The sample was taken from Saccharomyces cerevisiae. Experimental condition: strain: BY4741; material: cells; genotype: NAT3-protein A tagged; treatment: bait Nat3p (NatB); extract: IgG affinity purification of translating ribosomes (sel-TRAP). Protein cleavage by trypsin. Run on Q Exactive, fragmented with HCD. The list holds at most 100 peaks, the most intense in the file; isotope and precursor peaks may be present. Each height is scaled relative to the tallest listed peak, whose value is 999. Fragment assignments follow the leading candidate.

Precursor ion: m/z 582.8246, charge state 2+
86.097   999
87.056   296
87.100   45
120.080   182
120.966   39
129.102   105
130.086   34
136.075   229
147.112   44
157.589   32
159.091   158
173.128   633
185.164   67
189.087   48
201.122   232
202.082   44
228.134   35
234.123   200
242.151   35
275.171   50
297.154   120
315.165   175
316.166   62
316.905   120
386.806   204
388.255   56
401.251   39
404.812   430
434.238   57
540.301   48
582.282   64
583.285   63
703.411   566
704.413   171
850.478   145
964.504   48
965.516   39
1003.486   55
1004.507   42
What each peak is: y1 +K at 147.112; y2 +Q at 275.171; y3 +I at 388.255; y6 +PAF at 703.411; y7 +F at 850.478; b2 +LS at 201.122; b3 +N at 315.165; y1-H2O at 129.102; y1-NH3 at 130.086; b3-H2O at 297.154; a2 at 173.128; int. SN at 202.082; int. IQ at 242.151; int. FPA at 316.166; imm L/I at 86.097; imm N at 87.056; imm F at 120.080; imm L/I isotope at 87.100; y6 isotope at 704.413
Candidate: LSNFPAFIQK (0.99)
PTMs: none
Theoretical neutral mass: 1163.6339 Da
Precursor mass error: +0.6 ppm
Share of listed intensity explained: 66%
Backbone bonds with an ion: 6 of 9
From protein: Protein CMS1 (CMS1, Q07897)
Species: Saccharomyces cerevisiae
Precursor neutral mass: 1163.635 Da
Residues whose order the peaks leave open: L1-S2, P5-F7